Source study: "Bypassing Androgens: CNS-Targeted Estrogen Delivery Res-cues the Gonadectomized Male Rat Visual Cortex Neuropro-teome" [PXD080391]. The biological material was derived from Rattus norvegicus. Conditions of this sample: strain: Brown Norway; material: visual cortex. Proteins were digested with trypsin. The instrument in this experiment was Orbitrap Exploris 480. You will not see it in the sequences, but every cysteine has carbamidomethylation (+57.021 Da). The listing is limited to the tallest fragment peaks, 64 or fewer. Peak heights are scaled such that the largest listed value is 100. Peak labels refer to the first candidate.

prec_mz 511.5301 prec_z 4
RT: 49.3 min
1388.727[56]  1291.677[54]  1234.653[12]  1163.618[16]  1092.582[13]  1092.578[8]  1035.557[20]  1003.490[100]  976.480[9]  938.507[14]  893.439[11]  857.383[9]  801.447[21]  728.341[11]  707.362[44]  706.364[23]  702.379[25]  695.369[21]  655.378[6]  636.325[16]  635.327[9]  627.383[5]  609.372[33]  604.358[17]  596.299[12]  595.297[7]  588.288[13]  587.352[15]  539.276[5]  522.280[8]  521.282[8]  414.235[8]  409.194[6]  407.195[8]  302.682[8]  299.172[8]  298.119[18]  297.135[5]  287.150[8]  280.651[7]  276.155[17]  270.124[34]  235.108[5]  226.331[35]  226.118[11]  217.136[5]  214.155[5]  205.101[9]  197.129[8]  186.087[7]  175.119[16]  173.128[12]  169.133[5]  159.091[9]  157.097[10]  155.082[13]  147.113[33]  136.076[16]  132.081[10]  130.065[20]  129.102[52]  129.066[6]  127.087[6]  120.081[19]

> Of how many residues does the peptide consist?
Its length is 20 residues.

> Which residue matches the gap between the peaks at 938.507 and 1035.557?
The residue mass of proline (P) is 97.053, which matches the gap of 97.050.

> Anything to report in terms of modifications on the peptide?
Modifications to report: none.

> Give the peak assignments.
175.119 y(1); 587.352 y(5); 702.379 y(6); 801.447 y(7); 938.507 y(8); 1035.557 y(9); 1092.578 y(10); 1163.618 y(11); 1234.653 y(12); 1291.677 y(13); 1388.727 y(14); 655.378 b(6); 214.155 a(2); 627.383 a(6); 226.118 internal-PGA; 414.235 internal-KEGV

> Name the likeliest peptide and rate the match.
1. QLKEGVPGAAGPHVDGELLR (prob. 0.99)

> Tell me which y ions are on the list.
y1, y5, y6, y7, y8, y9, y10, y11, y12, y13 and y14.